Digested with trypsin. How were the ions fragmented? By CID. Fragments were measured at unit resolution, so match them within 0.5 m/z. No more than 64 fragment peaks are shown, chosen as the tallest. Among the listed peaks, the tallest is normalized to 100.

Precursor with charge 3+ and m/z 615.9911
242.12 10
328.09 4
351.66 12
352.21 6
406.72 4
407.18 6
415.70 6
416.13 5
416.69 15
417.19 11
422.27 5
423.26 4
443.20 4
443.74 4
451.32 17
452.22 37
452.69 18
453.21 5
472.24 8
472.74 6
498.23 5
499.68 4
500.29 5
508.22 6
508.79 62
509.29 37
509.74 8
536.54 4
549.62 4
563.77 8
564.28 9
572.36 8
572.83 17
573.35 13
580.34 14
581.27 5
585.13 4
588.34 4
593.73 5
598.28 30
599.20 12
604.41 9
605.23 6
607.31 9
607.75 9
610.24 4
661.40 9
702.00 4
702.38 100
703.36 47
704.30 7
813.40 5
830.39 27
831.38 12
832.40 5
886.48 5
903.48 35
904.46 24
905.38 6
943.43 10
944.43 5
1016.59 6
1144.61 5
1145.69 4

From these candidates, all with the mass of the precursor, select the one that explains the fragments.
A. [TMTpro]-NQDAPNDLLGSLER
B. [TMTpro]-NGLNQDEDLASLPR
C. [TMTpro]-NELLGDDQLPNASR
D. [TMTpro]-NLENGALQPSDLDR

[TMTpro]-NLENGALQPSDLDR, option D. Matching b and y ions: 6 for A, 5 for B, 5 for C and 15 for D.

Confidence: 99%
Explained peaks: y6 702.38 | y6 2+ 351.66 | y7 830.39 | y7 2+ 415.70 | y8 943.43 | y8 2+ 472.24 | b3 661.40 | b5 2+ 416.69 | b6 903.48 | b6 2+ 452.22 | b7 1016.59 | b7 2+ 508.79 | b8 1144.61 | b8 2+ 572.83 | y5-NH3 588.34 | y7-NH3 813.40 | y7-H2O 2+ 406.72 | b6-NH3 886.48 | b8-H2O 2+ 563.77 | y6 M+1 703.36 | y7 M+1 831.38 | b6 M+1 904.46 | y8 M+1 944.43 | b8 M+1 1145.69